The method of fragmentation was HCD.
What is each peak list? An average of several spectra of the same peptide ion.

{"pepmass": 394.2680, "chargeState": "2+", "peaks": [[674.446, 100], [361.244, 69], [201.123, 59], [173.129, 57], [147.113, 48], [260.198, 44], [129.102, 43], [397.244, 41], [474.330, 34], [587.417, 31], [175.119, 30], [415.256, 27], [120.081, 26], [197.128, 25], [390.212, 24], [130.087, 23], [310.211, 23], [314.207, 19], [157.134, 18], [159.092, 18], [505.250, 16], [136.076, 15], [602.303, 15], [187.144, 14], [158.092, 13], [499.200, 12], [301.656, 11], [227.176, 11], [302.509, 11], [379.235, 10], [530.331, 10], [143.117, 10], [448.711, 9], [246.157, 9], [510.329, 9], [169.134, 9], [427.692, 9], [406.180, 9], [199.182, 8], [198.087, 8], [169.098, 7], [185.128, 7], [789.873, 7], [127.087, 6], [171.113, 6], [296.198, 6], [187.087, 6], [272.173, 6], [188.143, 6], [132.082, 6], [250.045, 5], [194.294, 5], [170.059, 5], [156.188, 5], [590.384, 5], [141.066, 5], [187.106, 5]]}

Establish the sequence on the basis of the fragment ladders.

Precursor m/z = 394.2680, charge = 2+, neutral mass = 786.521 Da.

y ions, from the C-terminus, starting at water plus a proton (19.018):
y1 147.113: +128.095 = K
y2 260.198: +113.085 = L/I
y3 361.244: +101.046 = T
y4 474.330: +113.086 = L/I
y5 587.417: +113.087 = L/I
y6 674.446: +87.029 = S
Step from the final y ion to the whole peptide (MH+): 113.08 = L/I

Series: b; read from: N-terminus; start: a proton (1.007):
b2 201.123: +200.116 = a gap that fits L/I + S, or T + V (order open)
b3 314.207: +113.084 = L/I

Peptide: ISIITLK | calculated mass: 786.521 Da. These steps cannot tell L from I.

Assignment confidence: near certain
Ions assigned:
147.113  y1
260.198  y2
361.244  y3
474.330  y4
587.417  y5
674.446  y6
201.123  b2
314.207  b3
129.102  y1-H2O
130.087  y1-NH3
296.198  b3-H2O
510.329  b5-H2O
173.129  a2
199.182  int II-CO
227.176  int II
415.256  int SIIT